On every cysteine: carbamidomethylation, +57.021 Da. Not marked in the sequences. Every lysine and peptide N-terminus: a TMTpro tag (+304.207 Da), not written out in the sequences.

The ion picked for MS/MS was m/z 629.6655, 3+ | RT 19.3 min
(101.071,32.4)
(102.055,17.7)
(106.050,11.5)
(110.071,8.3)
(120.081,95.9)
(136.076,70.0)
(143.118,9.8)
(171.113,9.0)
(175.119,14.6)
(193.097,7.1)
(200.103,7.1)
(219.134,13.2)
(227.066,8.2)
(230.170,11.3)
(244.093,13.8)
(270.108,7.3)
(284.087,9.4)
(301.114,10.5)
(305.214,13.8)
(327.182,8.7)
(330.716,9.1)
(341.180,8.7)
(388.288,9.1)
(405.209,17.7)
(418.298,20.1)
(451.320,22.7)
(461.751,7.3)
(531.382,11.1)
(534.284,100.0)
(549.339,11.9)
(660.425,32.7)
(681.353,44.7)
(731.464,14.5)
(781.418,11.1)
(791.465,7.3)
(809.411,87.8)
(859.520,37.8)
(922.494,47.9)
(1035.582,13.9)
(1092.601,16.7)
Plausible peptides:
#1 NDFQLIGIQDGYLS: 99%
Chemical formula: C79[13C]7H132N18[15N]2O27
Error: +0.0 ppm
Explained intensity: 66%
Bond coverage: 8 of 13
Species: Mus musculus
Observed mass: 1885.975 Da
Residues the ladder does not order: N1-D2, I8-Y12
Peak identities:
106.05 y1 +S
219.13 y2 +L
534.28 b2 +ND
681.35 b3 +F
809.41 b4 +Q
922.49 b5 +L
1035.58 b6 +I
1092.60 b7 +G
781.42 a4
143.12 internal IG-CO
171.11 internal IG
244.09 internal QD
301.11 internal QDG
101.07 imm. Q
120.08 imm. F
136.08 imm. Y
305.21 intact tag

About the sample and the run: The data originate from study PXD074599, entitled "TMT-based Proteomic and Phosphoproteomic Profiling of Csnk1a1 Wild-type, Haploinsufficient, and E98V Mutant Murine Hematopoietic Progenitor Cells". Sample source (organism): Mus musculus. Sample details: material: hematopoietic progenitor cells; extract: total proteome; mixed genotypes: Csnk1a1 wild type, heterozygous floxed, haploinsufficient, E98V mutant; fraction: 28. Digestion: trypsin. The fragmentation method was HCD, and the measurements were made on Orbitrap Exploris 480.